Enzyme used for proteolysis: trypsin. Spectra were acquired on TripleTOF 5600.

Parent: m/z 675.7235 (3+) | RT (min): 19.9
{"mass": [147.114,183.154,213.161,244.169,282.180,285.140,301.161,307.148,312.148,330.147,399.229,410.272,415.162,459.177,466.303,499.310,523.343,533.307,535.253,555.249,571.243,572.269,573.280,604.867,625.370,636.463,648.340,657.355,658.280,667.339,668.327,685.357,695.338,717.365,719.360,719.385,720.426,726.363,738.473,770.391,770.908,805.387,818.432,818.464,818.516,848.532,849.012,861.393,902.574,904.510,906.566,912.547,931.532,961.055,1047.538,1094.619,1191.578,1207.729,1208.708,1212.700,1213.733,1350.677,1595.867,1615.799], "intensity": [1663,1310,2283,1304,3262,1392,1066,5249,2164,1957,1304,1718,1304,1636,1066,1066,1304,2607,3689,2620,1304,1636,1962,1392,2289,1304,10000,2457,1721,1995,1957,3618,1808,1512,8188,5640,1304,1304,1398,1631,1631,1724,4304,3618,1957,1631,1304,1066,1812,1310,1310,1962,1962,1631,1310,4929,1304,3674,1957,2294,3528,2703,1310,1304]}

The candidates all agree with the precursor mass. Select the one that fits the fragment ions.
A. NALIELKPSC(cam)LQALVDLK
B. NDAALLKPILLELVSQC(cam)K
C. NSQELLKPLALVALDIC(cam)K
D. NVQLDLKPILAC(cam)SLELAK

Best fit: C
b and y ion matches: 1 for A, 2 for B, 13 for C and 2 for D.

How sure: 0.99
Peak assignments:
  147.11 y1
  282.18 internal PLA
  307.15 y2
  459.18 b4
  535.25 y4
  555.25 b5-NH3
  572.27 b5
  648.34 y5
  657.36 a6
  667.34 b6-H2O
  668.33 b6-NH3
  685.36 b6
  719.39 y6
  818.43 y7
  912.55 y16++
  931.53 y8
  1094.62 b10
  1212.70 y11